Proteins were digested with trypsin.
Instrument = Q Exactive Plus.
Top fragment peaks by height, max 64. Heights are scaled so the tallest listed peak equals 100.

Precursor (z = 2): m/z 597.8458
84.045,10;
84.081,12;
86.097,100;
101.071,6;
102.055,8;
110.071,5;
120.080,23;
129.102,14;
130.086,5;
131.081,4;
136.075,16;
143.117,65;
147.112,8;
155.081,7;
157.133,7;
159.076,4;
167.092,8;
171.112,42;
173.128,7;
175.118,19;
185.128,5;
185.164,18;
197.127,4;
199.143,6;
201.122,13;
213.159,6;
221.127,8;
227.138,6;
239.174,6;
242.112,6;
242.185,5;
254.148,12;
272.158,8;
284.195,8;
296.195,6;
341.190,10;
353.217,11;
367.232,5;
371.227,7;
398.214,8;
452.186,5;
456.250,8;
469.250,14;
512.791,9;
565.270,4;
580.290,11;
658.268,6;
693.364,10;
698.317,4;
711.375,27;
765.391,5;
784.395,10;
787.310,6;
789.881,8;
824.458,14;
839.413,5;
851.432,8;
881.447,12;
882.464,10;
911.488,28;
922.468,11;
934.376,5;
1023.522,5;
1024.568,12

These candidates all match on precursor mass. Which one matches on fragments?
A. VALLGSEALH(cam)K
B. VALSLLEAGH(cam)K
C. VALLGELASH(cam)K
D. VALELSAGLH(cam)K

Choose B, VALSLLEAGH(cam)K. The b and y ion matches total 8 for A, 13 for B, 8 for C and 8 for D.

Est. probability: 0.90
Assignments: 84.045 immonium E-H2O | 84.081 immonium K-NH3 | 86.097 immonium L/I | 102.055 immonium E | 110.071 immonium H | 129.102 y1-H2O | 130.086 y1-NH3 | 143.117 a2 | 147.112 y1 | 157.133 internal AL-CO | 171.112 b2 | 173.128 internal LS-CO | 185.128 internal AL | 201.122 internal LS | 254.148 internal ALS-H2O | 272.158 internal ALS | 284.195 b3 | 341.190 y2 | 353.217 b4-H2O | 371.227 b4 | 398.214 y3 | 452.186 internal EAGH(cam) | 456.250 y8²⁺ | 469.250 y4 | 512.791 y9²⁺ | 693.364 y6-H2O | 711.375 y6 | 824.458 y7 | 911.488 y8 | 1024.568 y9